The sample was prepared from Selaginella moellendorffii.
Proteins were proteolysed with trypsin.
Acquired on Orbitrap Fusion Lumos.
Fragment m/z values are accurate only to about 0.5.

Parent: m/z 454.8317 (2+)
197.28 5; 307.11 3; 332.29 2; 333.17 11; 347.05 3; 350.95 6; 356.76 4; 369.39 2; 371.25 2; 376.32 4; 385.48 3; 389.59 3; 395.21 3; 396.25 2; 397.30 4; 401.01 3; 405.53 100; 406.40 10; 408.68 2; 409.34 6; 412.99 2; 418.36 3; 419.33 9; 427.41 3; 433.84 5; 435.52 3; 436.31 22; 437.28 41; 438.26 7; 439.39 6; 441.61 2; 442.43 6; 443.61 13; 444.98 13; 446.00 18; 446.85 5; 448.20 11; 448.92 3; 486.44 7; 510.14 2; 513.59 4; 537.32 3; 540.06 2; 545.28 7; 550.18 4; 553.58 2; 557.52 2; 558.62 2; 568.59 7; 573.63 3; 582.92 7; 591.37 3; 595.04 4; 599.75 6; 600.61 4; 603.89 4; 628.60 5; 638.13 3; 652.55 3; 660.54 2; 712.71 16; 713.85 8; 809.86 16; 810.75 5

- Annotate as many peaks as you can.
  197.28 [b2], 405.53 [y7(2+)], 446.00 [p-18(2+)], 486.44 [y4], 712.71 [y6], 713.85 [y6 iso1], 809.86 [y7], 810.75 [y7 iso1]

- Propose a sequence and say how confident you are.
  VPLILLIK 0.90

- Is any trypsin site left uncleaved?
  It has none.

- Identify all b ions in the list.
  b2.